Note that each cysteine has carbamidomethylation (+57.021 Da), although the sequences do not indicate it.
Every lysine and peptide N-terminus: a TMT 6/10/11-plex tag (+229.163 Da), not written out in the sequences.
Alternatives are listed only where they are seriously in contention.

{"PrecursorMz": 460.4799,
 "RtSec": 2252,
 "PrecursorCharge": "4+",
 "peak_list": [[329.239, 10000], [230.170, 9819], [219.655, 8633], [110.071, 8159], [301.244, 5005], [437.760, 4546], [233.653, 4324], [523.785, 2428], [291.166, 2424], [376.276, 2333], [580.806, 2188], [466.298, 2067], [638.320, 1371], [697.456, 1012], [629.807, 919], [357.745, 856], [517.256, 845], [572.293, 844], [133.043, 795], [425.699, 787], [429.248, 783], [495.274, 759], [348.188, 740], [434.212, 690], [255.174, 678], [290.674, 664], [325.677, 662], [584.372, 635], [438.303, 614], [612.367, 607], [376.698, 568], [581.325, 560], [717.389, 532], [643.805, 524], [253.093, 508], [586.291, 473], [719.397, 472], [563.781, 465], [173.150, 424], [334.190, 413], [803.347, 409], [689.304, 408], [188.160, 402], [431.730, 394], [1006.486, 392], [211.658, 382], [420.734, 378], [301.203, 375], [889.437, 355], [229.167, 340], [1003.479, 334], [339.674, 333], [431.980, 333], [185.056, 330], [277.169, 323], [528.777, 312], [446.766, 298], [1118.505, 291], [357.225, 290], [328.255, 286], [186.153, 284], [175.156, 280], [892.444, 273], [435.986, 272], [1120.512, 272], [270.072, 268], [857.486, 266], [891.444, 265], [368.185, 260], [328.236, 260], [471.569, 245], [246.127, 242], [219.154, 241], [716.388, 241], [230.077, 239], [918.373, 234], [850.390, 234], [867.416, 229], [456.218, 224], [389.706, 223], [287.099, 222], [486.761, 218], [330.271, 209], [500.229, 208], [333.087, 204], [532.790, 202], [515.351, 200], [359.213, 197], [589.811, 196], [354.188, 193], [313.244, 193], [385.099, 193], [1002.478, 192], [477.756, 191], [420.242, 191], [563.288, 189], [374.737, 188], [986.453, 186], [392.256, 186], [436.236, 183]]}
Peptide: VHDNGDCLS[Phospho]RK (0.99)
Error: -0.4 ppm; Bond coverage: 7 of 10; Order not shown by the fragments: C7-R10
Peak assignments: 110.071 Imm-H, 133.043 Imm-C(cam), 230.077 int DN, 230.170 whole tag, 233.653 b2^2, 253.093 int HD, 287.099 int DNG, 291.166 b3^2, 301.203 y3-H3PO4^2, 301.244 a1, 329.239 b1, 333.087 int GDC, 339.674 b4-NH3^2, 348.188 b4^2, 357.745 y4-H3PO4^2, 368.185 b5-NH3^2, 376.276 y1, 376.698 b5^2, 425.699 b6-NH3^2, 434.212 b6^2, 435.986 p-H3PO4^4, 436.236 p-H3PO4^4 13C, 437.760 y5-H3PO4^2, 438.303 a2, 466.298 b2, 495.274 y6-H3PO4^2, 515.351 y2-NH3, 523.785 y7-H3PO4^2, 580.806 y8-H3PO4^2, 581.325 b3, 638.320 y9-H3PO4^2, 850.390 b6-NH3, 867.416 b6

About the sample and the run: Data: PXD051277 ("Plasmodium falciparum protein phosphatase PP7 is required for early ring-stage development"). Organism: Plasmodium falciparum 3D7. The sample: strain: 3D7 DiCre PP7-HA:loxP; material: schizonts (saponin-lysed parasite pellet); medium: RPMI 1640 with Albumax II in human erythrocytes; extract: SMOAC phosphopeptide enrichment, basic reversed-phase fractionation; tmt channels: vehicle (DMSO) vs rapamycin-induced PP7 disruption, 5 each; fraction: fraction 4. Digestion protease: trypsin. The fragmentation method was HCD, and the measurements were made on Orbitrap Eclipse.